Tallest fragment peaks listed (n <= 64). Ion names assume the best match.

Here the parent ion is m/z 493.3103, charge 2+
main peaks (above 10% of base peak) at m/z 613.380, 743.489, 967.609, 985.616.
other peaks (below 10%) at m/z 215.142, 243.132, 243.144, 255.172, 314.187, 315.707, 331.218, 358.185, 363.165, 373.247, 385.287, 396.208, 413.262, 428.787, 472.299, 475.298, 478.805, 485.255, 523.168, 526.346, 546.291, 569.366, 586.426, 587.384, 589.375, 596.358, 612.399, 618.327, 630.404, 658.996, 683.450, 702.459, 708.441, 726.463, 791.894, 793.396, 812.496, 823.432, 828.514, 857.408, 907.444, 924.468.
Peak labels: 331.22: y2 +RR, 630.40: y5 +SIV, 315.71: y5++, 743.49: y6 +L, 428.79: y7++ +I, 243.13: b2 +EI, 413.26: y3-NH3, 526.35: y4-NH3, 612.40: y5-H2O, 613.38: y5-NH3, 726.46: y6-NH3, 215.14: a2, 985.62: precursor
Best match: EILSIVRR, probability 0.99
Modifications: none | Elemental formula: C43H80N14O12 | Error: -2.0 ppm | Share of listed intensity explained: 70% | Bonds covered: 4 of 7 | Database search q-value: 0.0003 | From protein: 2-oxoglutarate dehydrogenase E1 component (sucA, A0A0H3C4B5) | Species: Caulobacter vibrioides | Precursor neutral mass: 984.606 Da | Residues whose order the peaks leave open: S4-V6

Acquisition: The material is from Caulobacter vibrioides NA1000. The sample: strain: NA1000; material: whole cells. Digestion of the proteins employed trypsin. MS used: timsTOF Pro.